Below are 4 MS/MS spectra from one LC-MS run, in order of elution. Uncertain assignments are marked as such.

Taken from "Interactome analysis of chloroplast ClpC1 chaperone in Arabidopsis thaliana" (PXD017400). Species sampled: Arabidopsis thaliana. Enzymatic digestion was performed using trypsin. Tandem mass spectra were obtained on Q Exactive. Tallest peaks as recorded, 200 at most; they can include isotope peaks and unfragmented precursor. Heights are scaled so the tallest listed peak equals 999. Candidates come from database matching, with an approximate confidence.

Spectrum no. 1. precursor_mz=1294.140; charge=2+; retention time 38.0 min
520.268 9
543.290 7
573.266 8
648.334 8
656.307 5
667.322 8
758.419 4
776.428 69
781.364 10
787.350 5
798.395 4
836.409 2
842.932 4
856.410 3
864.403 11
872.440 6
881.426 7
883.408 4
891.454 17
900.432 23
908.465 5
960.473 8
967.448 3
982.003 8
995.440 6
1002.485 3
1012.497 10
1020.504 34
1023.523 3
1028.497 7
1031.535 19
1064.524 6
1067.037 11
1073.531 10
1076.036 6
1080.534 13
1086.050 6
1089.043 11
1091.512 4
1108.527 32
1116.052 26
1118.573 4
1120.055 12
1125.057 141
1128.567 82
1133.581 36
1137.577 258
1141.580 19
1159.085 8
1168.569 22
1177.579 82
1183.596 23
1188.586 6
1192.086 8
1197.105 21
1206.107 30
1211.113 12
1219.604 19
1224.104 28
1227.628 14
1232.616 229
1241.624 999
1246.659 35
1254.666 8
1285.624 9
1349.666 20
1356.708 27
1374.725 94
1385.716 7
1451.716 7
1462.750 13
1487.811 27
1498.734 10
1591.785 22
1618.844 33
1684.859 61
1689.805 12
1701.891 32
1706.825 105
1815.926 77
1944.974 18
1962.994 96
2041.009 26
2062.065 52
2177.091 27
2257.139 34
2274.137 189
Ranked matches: {"AHPDVFNM[Carbamidomethyl]MLQILEDGRLTDSK": 0.30, "[Carbamidomethyl]-AHPDVFNMMLQILEDGRLTDSK": 0.20, "AHPD[Carbamidomethyl]VFNMMLQILEDGRLTDSK": 0.10, "AH[Carbamidomethyl]PDVFNMMLQILEDGRLTDSK": 0.10, "other": 0.30}
The peaks do not settle the modification site.
Precursor neutral mass: 2586.265 Da
Ion assignments, taking the likeliest candidate:
- 776.428: y7
- 891.454: y8
- 1020.504: y9
- 1133.581: y10
- 1246.659: y11
- 1374.725: y12
- 1487.811: y13
- 1618.844: y14
- 667.322: b6
- 781.364: b7
- 1120.055: b19(2+)
- 1177.579: b20(2+)
- 758.419: y7-H2O
- 1002.485: y9-H2O
- 1356.708: y12-H2O
- 1168.569: b20-H2O(2+)
- 1285.624: precursor-NH3(2+)

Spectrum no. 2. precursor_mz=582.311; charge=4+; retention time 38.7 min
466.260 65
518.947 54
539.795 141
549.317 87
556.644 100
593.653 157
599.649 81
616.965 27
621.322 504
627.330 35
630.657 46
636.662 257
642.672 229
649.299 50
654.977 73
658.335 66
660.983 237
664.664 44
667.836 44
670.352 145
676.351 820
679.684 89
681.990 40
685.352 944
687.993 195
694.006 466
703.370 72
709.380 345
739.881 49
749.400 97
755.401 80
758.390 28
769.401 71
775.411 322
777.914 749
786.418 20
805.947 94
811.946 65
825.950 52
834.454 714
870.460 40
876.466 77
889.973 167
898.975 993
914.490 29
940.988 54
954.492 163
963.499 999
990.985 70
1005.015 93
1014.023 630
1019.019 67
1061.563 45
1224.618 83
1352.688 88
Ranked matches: {"SLVTEELK[Carbamidomethyl]QYFRPEFLNR": 0.65, "SLVTEE[Carbamidomethyl]LKQYFRPEFLNR": 0.05, "other": 0.30}
The peaks do not settle the modification site.
Precursor neutral mass: 2325.215 Da
Ion assignments, taking the likeliest candidate:
- 549.317: y4
- 775.411: y6
- 466.260: y7(2+)
- 539.795: y8(2+)
- 621.322: y9(2+)
- 685.352: y10(2+)
- 777.914: y11(2+)
- 518.947: y11(3+)
- 834.454: y12(2+)
- 556.644: y12(3+)
- 898.975: y13(2+)
- 599.649: y13(3+)
- 963.499: y14(2+)
- 642.672: y14(3+)
- 1014.023: y15(2+)
- 676.351: y15(3+)
- 709.380: y16(3+)
- 758.390: y6-NH3
- 914.490: y7-NH3
- 1061.563: y8-NH3
- 1224.618: y9-NH3
- 1352.688: y10-NH3
- 769.401: y11-NH3(2+)
- 825.950: y12-NH3(2+)
- 889.973: y13-H2O(2+)
- 1005.015: y15-H2O(2+)
- 954.492: b15-NH3(2+)

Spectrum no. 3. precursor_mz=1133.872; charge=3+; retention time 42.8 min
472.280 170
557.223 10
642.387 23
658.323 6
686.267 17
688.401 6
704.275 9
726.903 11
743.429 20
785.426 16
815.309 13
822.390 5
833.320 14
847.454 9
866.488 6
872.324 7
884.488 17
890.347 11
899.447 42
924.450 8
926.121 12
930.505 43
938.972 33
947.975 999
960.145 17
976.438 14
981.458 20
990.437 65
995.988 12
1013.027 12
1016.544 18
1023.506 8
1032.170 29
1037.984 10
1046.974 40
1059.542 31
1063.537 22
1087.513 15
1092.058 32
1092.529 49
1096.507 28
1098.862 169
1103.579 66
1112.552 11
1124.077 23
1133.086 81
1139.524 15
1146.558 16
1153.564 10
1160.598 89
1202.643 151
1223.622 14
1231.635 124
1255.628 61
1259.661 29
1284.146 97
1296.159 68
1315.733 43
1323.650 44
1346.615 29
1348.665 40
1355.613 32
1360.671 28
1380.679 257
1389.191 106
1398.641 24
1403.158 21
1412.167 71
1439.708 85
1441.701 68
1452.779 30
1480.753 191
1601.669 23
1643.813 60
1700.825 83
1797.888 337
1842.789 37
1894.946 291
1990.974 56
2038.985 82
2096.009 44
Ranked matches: {"AESETGEEGPM[Carbamidomethyl]VTESDIQHIVSSWTGIPVEK": 0.15, "AESETGEEGPMVTESD[Carbamidomethyl]IQHIVSSWTGIPVEK": 0.10, "AESETGEEGPMVTE[Carbamidomethyl]SDIQHIVSSWTGIPVEK": 0.10, "other": 0.65}
The peaks do not settle the modification site.
Precursor neutral mass: 3398.594 Da
Ion assignments, taking the likeliest candidate:
- 472.280: y4
- 642.387: y6
- 743.429: y7
- 1016.544: y9
- 1103.579: y10
- 1202.643: y11
- 1315.733: y12
- 1452.779: y13
- 726.903: y13(2+)
- 847.454: y15(2+)
- 1013.027: y18(2+)
- 1063.537: y19(2+)
- 1255.628: y22(2+)
- 1284.146: y23(2+)
- 1348.665: y24(2+)
- 1441.701: y26(2+)
- 704.275: b7
- 833.320: b8
- 890.347: b9
- 557.223: b6-H2O
- 686.267: b7-H2O
- 815.309: b8-H2O
- 872.324: b9-H2O

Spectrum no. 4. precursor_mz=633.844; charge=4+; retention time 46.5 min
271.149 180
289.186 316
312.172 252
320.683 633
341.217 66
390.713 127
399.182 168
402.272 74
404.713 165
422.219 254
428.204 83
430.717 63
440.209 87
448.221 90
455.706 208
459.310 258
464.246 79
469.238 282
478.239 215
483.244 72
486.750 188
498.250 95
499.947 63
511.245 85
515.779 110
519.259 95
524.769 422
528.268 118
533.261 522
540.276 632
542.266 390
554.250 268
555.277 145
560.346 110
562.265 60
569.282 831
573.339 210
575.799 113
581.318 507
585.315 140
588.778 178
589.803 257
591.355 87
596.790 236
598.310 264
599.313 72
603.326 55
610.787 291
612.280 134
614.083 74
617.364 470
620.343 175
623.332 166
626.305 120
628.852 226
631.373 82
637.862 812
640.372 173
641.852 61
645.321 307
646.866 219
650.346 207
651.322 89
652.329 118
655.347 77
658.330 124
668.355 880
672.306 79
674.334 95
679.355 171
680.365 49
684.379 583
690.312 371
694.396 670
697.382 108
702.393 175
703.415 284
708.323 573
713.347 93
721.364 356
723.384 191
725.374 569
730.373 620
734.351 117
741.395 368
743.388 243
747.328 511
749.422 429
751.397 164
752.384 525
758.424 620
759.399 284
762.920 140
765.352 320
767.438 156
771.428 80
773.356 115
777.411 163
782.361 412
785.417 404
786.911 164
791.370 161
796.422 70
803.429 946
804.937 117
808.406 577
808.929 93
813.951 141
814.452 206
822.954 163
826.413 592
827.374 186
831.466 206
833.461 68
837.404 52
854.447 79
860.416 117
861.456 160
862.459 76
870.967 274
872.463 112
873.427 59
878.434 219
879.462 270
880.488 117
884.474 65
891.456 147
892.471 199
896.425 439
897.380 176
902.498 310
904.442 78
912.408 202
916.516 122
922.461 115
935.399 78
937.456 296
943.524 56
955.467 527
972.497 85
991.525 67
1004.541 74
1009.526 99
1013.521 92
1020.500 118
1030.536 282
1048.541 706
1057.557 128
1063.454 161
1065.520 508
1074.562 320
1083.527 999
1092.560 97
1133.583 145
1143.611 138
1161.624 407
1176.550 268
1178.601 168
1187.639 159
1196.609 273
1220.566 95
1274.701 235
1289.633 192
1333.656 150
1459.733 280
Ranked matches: no reliable match
Precursor neutral mass: 2531.347 Da